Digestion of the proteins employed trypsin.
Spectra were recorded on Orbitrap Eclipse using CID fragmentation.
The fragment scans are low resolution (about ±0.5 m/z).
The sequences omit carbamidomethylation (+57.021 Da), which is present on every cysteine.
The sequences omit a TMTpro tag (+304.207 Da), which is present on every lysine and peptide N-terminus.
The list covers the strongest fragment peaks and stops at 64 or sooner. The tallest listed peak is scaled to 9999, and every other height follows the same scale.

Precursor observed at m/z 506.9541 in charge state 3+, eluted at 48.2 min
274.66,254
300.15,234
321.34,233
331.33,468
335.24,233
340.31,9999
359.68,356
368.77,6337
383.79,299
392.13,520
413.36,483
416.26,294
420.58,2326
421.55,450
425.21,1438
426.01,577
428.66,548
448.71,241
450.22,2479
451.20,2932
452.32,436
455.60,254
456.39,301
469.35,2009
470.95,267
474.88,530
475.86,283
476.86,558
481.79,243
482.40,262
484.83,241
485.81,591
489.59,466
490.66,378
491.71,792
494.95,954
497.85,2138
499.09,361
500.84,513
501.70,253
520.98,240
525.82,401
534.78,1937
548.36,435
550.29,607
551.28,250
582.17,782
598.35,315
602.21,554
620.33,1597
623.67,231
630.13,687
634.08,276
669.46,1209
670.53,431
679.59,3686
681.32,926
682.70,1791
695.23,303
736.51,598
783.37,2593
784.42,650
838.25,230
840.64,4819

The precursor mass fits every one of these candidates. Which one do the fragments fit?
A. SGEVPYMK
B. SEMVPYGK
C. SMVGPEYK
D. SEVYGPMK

SEVYGPMK, candidate D. Per candidate, the matched b and y ions number 5 for A, 3 for B, 6 for C and 12 for D.

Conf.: very high
Assignments:
y1: 451.20
y3: 679.59
y3 2+: 340.31
y4: 736.51
y4 2+: 368.77
y5 2+: 450.22
b3: 620.33
b4: 783.37
b5: 840.64
b5 2+: 420.58
b6 2+: 469.35
b7 2+: 534.78
y1 M+1: 452.32
b4 M+1: 784.42